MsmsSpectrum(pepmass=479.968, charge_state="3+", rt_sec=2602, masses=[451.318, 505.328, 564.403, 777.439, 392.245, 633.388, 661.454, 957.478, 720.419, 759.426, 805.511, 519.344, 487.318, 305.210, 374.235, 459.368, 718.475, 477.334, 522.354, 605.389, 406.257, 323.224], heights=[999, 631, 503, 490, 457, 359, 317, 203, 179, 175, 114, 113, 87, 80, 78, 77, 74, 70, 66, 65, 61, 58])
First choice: (+304.21)-SIQSGPLK(+304.21), almost certain, 99%
PTMs: a TMTpro tag on the N-terminus and a TMTpro tag on K8
Theoretical neutral mass: 1436.8848 Da
From protein: MICOS complex subunit MIC60 (IMMT, Q16891)
Matched peaks: 451.318 is y1; 564.403 is y2; 661.454 is y3; 718.475 is y4; 805.511 is y5; 392.245 is b1; 505.328 is b2; 633.388 is b3; 720.419 is b4; 777.439 is b5; 487.318 is b2-H2O; 759.426 is b5-H2O; 477.334 is a2; 605.389 is a3

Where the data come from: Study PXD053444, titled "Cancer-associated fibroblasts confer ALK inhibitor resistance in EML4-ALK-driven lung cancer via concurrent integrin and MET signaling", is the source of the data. Sample from Homo sapiens. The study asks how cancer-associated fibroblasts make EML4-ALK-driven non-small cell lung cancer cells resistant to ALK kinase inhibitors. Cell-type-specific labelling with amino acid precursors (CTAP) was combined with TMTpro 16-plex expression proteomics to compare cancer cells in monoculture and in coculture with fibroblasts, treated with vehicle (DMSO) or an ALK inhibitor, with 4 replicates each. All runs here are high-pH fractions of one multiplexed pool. Recorded for this sample: run type: fraction series; extract: whole proteome (no phospho-enrichment); tmt channels: vehicle (DMSO) or ALK inhibitor (AL1), monoculture or coculture with fibroblasts, 4 replicates each; fraction: 19. Cleavage enzyme: trypsin. The instrument was Q Exactive.